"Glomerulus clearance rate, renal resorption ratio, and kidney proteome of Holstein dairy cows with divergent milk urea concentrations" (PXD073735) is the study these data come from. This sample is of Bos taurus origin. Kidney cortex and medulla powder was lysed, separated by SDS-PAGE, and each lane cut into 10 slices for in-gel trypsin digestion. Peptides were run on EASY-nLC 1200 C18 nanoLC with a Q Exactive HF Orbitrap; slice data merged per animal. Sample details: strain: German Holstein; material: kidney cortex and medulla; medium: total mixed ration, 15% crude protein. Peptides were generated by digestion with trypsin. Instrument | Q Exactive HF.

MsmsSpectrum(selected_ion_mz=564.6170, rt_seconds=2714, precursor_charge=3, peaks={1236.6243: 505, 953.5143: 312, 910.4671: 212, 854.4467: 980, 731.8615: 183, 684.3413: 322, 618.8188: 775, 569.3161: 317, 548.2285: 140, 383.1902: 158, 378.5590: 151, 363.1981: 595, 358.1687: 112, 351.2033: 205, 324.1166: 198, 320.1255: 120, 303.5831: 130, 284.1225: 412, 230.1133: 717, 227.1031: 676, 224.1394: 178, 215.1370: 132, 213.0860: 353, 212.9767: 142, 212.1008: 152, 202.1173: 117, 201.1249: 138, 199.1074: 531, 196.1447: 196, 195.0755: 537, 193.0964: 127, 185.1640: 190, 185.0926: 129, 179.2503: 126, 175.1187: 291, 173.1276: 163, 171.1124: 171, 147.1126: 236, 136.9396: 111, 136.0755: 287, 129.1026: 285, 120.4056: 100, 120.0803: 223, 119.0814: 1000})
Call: TQPEPDAVGLDSGHIR
Certainty: 90%
Elemental formula: C71H114N22O26
Theoretical neutral mass: 1690.8275 Da
Bond coverage: 7 of 15
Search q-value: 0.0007
From protein: Thiosulfate sulfurtransferase (TST, P00586)
Location: 191-206
Organism: Bos taurus
Residues whose order the peaks leave open: T1-Q2, P3-E4, P5-A7, G9-L10, S12-I15
Peaks accounted for: y1 at 175.1187 | a2 at 202.1173 | b2-H2O at 212.1008 | b2-NH3 at 213.0860 | b2 at 230.1133 | internal PDA at 284.1225 | internal PDAV at 383.1902 | y5 at 569.3161 | y12²⁺ at 618.8188 | y6 at 684.3413 | y14²⁺ at 731.8615 | y8 at 854.4467 | y9 at 953.5143 | y12 at 1236.6243